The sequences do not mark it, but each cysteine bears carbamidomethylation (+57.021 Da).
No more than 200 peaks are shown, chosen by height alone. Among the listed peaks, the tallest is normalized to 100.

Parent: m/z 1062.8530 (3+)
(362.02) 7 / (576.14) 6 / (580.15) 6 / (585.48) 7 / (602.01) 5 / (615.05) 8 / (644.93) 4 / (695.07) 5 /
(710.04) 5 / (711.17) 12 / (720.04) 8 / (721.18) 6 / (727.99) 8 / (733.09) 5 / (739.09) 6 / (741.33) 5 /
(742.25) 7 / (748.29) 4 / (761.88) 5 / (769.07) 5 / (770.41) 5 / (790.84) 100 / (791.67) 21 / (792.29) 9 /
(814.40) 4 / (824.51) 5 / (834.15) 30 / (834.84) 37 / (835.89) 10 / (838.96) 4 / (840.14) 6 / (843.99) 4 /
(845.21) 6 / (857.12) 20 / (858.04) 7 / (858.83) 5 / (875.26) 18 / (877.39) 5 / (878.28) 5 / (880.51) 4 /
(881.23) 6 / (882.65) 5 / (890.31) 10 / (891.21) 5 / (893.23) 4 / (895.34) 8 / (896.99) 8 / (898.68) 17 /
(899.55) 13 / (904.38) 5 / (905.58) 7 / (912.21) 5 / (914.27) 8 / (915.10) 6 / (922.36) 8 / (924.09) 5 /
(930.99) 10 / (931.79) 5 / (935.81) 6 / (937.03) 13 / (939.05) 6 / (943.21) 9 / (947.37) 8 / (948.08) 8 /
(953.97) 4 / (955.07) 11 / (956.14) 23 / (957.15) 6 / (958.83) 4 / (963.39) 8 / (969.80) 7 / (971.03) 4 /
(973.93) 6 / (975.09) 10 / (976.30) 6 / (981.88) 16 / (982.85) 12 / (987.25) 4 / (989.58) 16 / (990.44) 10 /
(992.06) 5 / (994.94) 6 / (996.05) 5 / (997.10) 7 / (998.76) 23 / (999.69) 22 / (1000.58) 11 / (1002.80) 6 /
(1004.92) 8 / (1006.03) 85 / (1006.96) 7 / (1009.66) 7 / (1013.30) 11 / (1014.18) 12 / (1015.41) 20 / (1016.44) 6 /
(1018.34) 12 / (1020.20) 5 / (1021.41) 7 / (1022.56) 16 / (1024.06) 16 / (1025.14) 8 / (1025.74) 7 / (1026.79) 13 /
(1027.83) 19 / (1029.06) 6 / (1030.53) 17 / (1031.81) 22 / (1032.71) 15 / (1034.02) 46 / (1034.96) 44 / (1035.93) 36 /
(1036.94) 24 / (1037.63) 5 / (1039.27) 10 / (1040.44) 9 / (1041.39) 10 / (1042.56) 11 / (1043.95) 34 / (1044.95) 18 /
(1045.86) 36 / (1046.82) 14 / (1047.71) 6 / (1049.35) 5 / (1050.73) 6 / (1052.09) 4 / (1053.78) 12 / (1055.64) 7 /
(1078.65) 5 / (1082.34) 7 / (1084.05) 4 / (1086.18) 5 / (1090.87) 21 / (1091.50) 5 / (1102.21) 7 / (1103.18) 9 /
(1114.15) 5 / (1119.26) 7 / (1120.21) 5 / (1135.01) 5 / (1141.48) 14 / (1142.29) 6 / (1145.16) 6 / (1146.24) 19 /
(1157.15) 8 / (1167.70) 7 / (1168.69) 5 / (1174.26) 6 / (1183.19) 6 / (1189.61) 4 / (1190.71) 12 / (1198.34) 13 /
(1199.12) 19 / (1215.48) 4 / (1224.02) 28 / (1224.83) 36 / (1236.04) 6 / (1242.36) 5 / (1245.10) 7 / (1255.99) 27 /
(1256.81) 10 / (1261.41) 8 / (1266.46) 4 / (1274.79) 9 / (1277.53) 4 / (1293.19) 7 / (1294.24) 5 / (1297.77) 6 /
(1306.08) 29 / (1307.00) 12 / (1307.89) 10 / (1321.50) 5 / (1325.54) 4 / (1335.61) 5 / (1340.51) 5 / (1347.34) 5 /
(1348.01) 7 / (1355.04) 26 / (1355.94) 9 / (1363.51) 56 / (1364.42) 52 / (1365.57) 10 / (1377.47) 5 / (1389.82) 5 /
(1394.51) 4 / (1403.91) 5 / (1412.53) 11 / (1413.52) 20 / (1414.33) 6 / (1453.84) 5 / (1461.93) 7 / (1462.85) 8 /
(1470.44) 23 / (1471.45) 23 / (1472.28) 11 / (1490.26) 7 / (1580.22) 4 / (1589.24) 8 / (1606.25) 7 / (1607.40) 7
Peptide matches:
* VFDVDTNNTIASLESPPSESWQLQFHPK (prob. 0.99)
Formula: C143H212N36O47; Calculated mass: 3185.5306 Da; Error: +2.1 ppm; Share of listed intensity explained: 13%; Precursor neutral mass: 3185.537 Da
Peak identities: 727.99 -> y19+++; 790.84 -> y13++; 834.84 -> y14++; 1141.48 -> y20++; 1190.71 -> b11; 1255.99 -> y22++; 1277.53 -> b12; 1306.08 -> y23++; 1363.51 -> y24++; 1413.52 -> y25++

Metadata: Proteolysis: trypsin. Dissociation method: CID. Fragments were measured at unit resolution, so match them within 0.5 m/z.